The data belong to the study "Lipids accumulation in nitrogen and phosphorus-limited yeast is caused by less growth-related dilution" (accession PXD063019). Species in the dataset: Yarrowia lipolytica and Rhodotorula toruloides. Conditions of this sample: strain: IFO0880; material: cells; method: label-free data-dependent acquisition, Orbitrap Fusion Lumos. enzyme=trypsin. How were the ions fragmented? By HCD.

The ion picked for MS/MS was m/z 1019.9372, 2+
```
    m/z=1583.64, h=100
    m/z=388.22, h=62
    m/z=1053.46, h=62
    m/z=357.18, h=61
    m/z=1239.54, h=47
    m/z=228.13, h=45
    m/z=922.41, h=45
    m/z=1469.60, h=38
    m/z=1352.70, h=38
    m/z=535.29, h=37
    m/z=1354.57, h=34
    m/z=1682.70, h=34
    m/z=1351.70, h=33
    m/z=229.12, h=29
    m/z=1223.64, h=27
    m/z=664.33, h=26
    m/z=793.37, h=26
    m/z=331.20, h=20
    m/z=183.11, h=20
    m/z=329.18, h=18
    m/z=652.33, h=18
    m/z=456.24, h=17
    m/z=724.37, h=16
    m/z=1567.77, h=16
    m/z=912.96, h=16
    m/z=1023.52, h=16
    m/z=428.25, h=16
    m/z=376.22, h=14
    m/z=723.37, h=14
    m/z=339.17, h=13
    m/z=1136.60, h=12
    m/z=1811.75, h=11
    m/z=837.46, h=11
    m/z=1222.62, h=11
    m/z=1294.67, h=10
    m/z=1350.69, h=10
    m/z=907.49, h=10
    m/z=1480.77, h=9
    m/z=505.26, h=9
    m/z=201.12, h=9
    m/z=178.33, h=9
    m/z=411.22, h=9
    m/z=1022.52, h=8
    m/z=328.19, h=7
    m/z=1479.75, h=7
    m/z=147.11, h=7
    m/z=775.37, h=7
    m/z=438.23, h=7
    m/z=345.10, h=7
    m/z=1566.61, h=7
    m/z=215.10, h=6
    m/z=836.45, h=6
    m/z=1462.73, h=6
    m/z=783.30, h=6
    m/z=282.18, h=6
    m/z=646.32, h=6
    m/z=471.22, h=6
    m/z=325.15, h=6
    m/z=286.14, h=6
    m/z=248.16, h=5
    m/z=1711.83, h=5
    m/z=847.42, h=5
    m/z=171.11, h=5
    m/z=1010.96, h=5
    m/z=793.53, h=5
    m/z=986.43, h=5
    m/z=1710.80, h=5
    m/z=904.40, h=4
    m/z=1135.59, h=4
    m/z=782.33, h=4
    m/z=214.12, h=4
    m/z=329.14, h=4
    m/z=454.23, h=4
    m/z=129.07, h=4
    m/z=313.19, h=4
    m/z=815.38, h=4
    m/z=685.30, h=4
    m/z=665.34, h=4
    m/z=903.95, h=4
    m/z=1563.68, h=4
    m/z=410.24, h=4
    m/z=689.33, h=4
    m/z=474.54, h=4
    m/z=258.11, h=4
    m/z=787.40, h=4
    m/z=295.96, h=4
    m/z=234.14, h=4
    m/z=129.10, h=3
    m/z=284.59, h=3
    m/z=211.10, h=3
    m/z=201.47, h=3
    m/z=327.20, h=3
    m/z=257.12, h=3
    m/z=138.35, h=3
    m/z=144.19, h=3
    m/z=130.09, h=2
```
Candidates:
- GAVEVNDDWMEEEFGPSK (confident, 99%)
Modifications: none; Calculated mass: 2037.8626 Da; Intensity explained: 63%; Observed mass: 2037.860 Da
Peak annotations:
1583.64 → y_13
388.22 → y_4
1053.46 → y_9
357.18 → b_4
1239.54 → y_10
228.13 → b_3
922.41 → y_8
1469.60 → y_12
535.29 → y_5
1354.57 → y_11
1682.70 → y_14
229.12 → VE internal
664.33 → y_6
793.37 → y_7
331.20 → y_3
329.18 → a_4
456.24 → b_5
428.25 → a_5
339.17 → b_4-H2O
1811.75 → y_15
201.12 → VE-CO internal
147.11 → y_1
775.37 → y_7-H2O
438.23 → b_5-H2O
345.10 → NDD internal
1566.61 → y_13-NH3
783.30 → b_8-NH3
646.32 → y_6-H2O
171.11 → AV internal
986.43 → b_9
904.40 → y_8-H2O
782.33 → b_8-H2O
214.12 → VN internal
329.14 → VND internal
129.07 → b_2
313.19 → y_3-H2O
685.30 → b_7
234.14 → y_2
129.10 → y_1-H2O
130.09 → y_1-NH3
Probably co-isolated: VDIGSSQGASLDALAFEGATK, 2+, precursor 1019.01. Ions: b_2 215.10, y_2 248.16, b_3 328.19, y_4 376.22, y_5 505.26, y_6 652.33, y_7 723.37, y_8 836.45, y_9 907.49, y_10 1022.52, y_14 1350.69